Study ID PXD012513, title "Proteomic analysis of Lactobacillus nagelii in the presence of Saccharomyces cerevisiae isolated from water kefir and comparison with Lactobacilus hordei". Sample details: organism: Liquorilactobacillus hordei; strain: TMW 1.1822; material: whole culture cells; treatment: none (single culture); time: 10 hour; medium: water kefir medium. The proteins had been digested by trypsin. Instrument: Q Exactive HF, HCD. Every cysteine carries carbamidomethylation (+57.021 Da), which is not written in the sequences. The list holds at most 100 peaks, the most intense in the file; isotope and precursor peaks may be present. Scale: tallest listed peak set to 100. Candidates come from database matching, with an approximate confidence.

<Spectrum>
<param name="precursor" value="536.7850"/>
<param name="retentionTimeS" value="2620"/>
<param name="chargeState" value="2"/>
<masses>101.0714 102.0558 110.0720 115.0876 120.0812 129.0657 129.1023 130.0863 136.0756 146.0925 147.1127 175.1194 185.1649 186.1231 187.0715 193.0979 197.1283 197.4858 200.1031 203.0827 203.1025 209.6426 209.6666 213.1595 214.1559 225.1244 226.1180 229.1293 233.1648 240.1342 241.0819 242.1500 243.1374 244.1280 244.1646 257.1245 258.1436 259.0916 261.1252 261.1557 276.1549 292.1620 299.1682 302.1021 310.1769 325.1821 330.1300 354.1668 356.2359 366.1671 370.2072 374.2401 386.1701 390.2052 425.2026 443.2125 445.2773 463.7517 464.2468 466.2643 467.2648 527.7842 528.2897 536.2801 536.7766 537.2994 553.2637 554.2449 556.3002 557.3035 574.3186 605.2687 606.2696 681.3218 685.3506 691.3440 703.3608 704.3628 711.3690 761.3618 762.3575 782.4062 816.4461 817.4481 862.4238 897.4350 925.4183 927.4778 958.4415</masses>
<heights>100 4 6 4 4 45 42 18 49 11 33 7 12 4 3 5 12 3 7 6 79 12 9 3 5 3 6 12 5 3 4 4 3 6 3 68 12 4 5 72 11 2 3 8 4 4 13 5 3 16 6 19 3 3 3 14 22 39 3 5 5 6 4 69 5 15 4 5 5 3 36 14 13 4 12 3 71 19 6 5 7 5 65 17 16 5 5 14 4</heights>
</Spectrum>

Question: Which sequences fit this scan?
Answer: GAQLEEAINK (almost certain)

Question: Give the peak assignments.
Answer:
- 101.0714: a2
- 102.0558: immonium E
- 129.0657: b2
- 129.1023: y1-H2O
- 130.0863: y1-NH3
- 147.1127: y1
- 200.1031: internal AQ
- 214.1559: internal QL-CO
- 229.1293: a3
- 241.0819: internal EE-H2O
- 242.1500: internal QL
- 244.1280: y2-NH3
- 257.1245: b3
- 259.0916: internal EE
- 261.1557: y2
- 330.1300: internal EEA
- 370.2072: b4
- 374.2401: y3
- 443.2125: internal LEEA
- 445.2773: y4
- 463.7517: y8-H2O 2+
- 464.2468: y8-NH3 2+
- 527.7842: precursor-H2O 2+
- 528.2897: precursor-H2O 2+ iso1
- 574.3186: y5
- 681.3218: b7-H2O
- 685.3506: y6-H2O
- 703.3608: y6
- 704.3628: y6 iso1
- 816.4461: y7
- 817.4481: y7 iso1
- 927.4778: y8-NH3

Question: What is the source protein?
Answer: Phosphoglycerate kinase (pgk, A0A3Q8C902, Liquorilactobacillus hordei), residues 97 to 106.